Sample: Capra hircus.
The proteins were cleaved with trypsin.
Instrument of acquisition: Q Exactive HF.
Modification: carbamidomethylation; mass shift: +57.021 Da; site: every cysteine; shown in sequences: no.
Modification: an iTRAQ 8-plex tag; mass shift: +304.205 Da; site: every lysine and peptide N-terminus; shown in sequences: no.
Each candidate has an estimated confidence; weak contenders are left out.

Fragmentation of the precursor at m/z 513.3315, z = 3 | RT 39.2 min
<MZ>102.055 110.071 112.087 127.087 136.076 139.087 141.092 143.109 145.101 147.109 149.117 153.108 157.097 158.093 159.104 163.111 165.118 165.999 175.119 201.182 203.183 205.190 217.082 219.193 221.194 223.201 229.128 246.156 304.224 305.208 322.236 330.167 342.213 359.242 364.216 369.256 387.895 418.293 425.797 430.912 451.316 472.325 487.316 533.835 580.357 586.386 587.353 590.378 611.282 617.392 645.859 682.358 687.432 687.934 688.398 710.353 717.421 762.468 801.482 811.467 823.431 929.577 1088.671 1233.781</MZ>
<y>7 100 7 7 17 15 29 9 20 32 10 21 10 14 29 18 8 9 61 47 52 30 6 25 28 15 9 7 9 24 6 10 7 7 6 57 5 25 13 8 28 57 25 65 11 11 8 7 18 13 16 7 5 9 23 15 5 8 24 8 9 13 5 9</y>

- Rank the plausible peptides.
  KITDILAR (prob. 99%)

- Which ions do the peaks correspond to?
  112.087 (imm. R-NH3), 158.093 (y1-NH3), 175.119 (y1), 229.128 (y2-NH3), 246.156 (y2), 330.167 (internal-ITD), 342.213 (y3-NH3), 359.242 (y3), 369.256 (b1 2+), 425.797 (b2 2+), 472.325 (y4), 533.835 (b4 2+), 587.353 (y5), 590.378 (b5 2+), 688.398 (y6), 801.482 (y7)

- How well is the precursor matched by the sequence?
  Error -5.6 ppm vs. calculated m/z 513.3344.

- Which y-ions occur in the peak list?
  y1, y2, y3, y4, y5, y6 and y7.